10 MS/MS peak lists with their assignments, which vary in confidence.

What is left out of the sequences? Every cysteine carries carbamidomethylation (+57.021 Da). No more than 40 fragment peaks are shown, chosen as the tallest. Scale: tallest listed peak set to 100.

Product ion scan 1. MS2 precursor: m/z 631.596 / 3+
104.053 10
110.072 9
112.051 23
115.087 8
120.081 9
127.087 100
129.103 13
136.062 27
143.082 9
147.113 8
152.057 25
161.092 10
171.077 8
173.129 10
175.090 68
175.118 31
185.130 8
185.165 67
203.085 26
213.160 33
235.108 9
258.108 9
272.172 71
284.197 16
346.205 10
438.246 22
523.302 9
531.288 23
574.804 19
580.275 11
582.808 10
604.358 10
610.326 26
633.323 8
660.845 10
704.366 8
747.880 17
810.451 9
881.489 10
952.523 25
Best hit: AMSSTASPFGS[Phospho]PRPS[Phospho]PR
Reliability: 80%
Could also be: none close
Peak labels:
175.118 y1
272.172 y2
203.085 b2
438.246 y4-H3PO4
346.205 y6-H3PO4^2
580.275 y10-H3PO4^2
175.090 a2
104.053 Imm-M
120.081 Imm-F

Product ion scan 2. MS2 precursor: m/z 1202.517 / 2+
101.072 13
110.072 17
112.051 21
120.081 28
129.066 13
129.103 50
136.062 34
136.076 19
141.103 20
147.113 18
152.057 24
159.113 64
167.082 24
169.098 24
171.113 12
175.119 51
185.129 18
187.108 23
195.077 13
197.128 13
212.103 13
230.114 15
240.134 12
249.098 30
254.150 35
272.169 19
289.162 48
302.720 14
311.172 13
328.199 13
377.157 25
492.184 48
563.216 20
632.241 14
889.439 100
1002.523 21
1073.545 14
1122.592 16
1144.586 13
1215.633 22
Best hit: [Gln->pyro-Glu]-QHQDAS[Phospho]GSDTVAAALPSTLSDNR
Reliability: 45%
Could also be: [Gln->pyro-Glu]-QHQDASGS[Phospho]DTVAAALPSTLSDNR - 30%; [Gln->pyro-Glu]-QHQDASGSDT[Phospho]VAAALPSTLSDNR - 10%
Peak labels (first sequence):
175.119 y1
289.162 y2
889.439 y8
1002.523 y9
1144.586 y11
1215.633 y12
249.098 b2
377.157 b3
492.184 b4
563.216 b5
632.241 b6-H3PO4
171.113 int VA
185.129 int AL
101.072 Imm-Q
110.072 Imm-H

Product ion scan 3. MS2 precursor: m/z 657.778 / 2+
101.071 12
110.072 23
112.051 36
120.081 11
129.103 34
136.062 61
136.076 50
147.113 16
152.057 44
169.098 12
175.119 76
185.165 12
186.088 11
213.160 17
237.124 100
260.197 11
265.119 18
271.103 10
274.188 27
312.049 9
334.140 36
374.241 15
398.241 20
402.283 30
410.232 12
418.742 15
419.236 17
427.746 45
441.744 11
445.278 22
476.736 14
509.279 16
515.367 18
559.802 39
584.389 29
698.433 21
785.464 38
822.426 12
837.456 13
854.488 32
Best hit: TYS[Phospho]SNS[Phospho]IKVR
Reliability: 98%
Could also be: none close
Modifications: phosphorylation on S3 and phosphorylation on S6
Bond coverage: 5 of 9
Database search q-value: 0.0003
Residues the ladder does not order: T1-Y2, S3-S6
Peak labels:
175.119 y1
274.188 y2
402.283 y3
515.367 y4
265.119 b2
584.389 y5-H3PO4
698.433 y6-H3PO4
785.464 y7-H3PO4
476.736 y8-H3PO4^2
334.140 b3-H3PO4
237.124 a2
136.076 Imm-Y

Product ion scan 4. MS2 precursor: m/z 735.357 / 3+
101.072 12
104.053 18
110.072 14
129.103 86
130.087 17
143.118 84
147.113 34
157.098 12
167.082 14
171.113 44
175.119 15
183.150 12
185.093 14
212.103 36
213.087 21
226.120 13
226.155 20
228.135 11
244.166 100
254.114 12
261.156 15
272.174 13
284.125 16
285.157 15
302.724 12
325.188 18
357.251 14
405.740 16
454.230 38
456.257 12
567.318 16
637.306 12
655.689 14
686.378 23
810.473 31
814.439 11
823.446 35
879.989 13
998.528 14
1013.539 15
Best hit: GLNPDASLS[Phospho]PSSSTPNLEIPK
Reliability: 30%
Could also be: GLNPDASLSPSSST[Phospho]PNLEIPK - 15%; GLNPDASLSPSSS[Phospho]TPNLEIPK - 15%; GLNPDASLSPSS[Phospho]STPNLEIPK - 10%
Peak labels (first sequence):
147.113 y1
244.166 y2
357.251 y3
810.473 y7
405.740 y7^2
171.113 b2
285.157 b3
129.103 y1-H2O
130.087 y1-NH3
226.155 y2-H2O
143.118 a2
157.098 int PS-CO
167.082 int PS-H2O
185.093 int PS
212.103 int NP
213.087 int PD
228.135 int LN
284.125 int PDA
325.188 int LNP
454.230 int PNLE
567.318 int PNLEI

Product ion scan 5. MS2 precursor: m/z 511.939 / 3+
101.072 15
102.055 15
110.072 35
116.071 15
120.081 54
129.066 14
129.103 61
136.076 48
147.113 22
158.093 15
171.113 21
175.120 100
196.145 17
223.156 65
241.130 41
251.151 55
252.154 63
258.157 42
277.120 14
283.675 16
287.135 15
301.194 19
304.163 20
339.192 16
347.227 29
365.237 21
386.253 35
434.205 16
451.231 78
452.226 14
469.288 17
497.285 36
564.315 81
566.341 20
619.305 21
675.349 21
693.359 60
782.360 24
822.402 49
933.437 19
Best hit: TRKPTQEEIFER
Reliability: 99%
Could also be: none close
Modifications: none
Bond coverage: 8 of 11
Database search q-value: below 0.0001
Residues the ladder does not order: T1-R2, P4-Q6
Peak labels:
175.120 y1
304.163 y2
451.231 y3
564.315 y4
693.359 y5
822.402 y6
258.157 b2
386.253 b3
158.093 y1-NH3
287.135 y2-NH3
434.205 y3-NH3
675.349 y5-H2O
933.437 y7-NH3
241.130 b2-NH3
566.341 b5-H2O
283.675 b5-H2O^2
277.120 int FE
101.072 Imm-Q
102.055 Imm-E
120.081 Imm-F

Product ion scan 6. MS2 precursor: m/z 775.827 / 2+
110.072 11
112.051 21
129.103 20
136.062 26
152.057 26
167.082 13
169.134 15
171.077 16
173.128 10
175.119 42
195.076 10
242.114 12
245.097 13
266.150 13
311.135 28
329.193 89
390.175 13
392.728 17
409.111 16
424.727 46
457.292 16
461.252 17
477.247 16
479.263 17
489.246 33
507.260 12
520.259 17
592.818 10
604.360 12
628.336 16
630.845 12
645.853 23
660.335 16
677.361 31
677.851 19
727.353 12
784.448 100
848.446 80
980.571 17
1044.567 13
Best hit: ST[Phospho]AS[Phospho]PVPM[Oxidation]FKPGR
Reliability: 65%
Could also be: S[Phospho]TAS[Phospho]PVPM[Oxidation]FKPGR - 35%
Peak labels (first sequence):
175.119 y1
329.193 y3
457.292 y4
604.360 y5
848.446 y7
424.727 y7^2
1044.567 y9
784.448 y7-CH4SO
392.728 y7-CH4SO^2
980.571 y9-CH4SO
592.818 y11-H3PO4^2
171.077 b2-H3PO4
242.114 b3-H3PO4
409.111 b4-H3PO4
520.259 int PM[Oxidation]FK

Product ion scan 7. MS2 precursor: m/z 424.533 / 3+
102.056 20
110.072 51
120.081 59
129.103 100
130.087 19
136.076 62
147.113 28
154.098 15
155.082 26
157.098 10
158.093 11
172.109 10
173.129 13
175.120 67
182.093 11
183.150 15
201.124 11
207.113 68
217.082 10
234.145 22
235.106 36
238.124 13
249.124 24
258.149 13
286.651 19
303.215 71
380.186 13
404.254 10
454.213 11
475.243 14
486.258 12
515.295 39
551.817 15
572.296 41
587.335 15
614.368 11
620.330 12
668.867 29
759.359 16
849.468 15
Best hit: QAPSEPAHFCK
Reliability: 90%
Could also be: none close
Modifications: only the fixed ones
Bond coverage: 3 of 10
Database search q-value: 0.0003
Residues the ladder does not order: Q1-E5, P6-H8, F9-C10
Peak labels:
147.113 y1
454.213 y3
759.359 y6
380.186 y6^2
129.103 y1-H2O
130.087 y1-NH3
182.093 b2-H2O
172.109 a2
102.056 Imm-E
110.072 Imm-H
120.081 Imm-F

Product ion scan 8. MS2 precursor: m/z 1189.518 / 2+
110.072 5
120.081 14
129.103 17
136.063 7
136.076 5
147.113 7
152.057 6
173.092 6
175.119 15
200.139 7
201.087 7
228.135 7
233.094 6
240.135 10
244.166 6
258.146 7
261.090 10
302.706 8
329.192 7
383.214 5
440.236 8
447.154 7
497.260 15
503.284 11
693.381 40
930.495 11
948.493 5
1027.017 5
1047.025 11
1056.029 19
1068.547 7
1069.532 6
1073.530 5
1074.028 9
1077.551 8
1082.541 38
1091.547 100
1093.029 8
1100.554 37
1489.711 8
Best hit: ES[Phospho]VSFYNTVSRPAS[Phospho]PVGGHRA
Reliability: 25%
Could also be: ESVS[Phospho]FYNTVSRPAS[Phospho]PVGGHRA - 20%; ES[Phospho]VSFYNTVS[Phospho]RPASPVGGHRA - 5%; ESVSFYNTVS[Phospho]RPAS[Phospho]PVGGHRA - 5%
Peak labels (first sequence):
383.214 y3
440.236 y4
497.260 y5
693.381 y7
930.495 y10-H3PO4
110.072 Imm-H
120.081 Imm-F
136.076 Imm-Y

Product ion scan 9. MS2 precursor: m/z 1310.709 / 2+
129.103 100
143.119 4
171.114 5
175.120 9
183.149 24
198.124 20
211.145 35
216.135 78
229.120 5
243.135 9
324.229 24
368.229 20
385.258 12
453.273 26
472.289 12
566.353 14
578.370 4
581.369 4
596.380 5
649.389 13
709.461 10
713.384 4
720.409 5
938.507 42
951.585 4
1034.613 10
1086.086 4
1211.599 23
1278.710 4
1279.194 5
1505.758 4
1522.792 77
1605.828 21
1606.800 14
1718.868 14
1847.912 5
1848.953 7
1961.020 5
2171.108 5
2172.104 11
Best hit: GLSKPLLELM[Oxidation]PTLGTDAFTFSPIR
Reliability: 99%
Could also be: none close
Modifications: oxidation on M10
Bond coverage: 12 of 23
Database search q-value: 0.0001
Residues the ladder does not order: G1-L2, S3-L6, E8-L9, T12-L13, G14-D16, A17-F18, T19-F20, P22-I23
Peak labels:
175.120 y1
385.258 y3
472.289 y4
720.409 y6
938.507 y8
1211.599 y11
713.384 y13^2
1522.792 y14
171.114 b2
596.380 b6
709.461 b7
951.585 b9
1505.758 y14-NH3
1605.828 y15-CH4SO
368.229 b4-H2O
578.370 b6-H2O
1278.710 b12-H2O
143.119 a2
324.229 int PLL
453.273 int PLLE
566.353 int PLLEL

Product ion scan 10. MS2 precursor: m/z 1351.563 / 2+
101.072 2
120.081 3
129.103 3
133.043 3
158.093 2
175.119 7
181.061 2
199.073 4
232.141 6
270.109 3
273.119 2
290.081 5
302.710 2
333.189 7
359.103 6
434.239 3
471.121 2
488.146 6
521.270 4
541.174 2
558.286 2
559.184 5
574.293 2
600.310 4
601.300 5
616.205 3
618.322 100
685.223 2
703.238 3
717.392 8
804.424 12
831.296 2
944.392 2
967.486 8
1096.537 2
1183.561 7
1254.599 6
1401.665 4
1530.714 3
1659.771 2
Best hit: TSNSMNTPNSERNPFFSEYS[Phospho]QGK
Reliability: 15%
Could also be: TSNSMNTPNSERNPFFS[Phospho]EYSQGK - 10%; T[Phospho]SNSMNTPNSERNPFFSEYSQGK - 5%; TS[Phospho]NSMNTPNSERNPFFSEYSQGK - 5%
Peak labels (first sequence):
129.103 y1-H2O
101.072 Imm-Q
120.081 Imm-F

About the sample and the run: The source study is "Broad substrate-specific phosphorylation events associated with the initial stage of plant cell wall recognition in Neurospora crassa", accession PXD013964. The analysed material came from Neurospora crassa. Proteolysis was carried out with trypsin. Instrument: Q Exactive.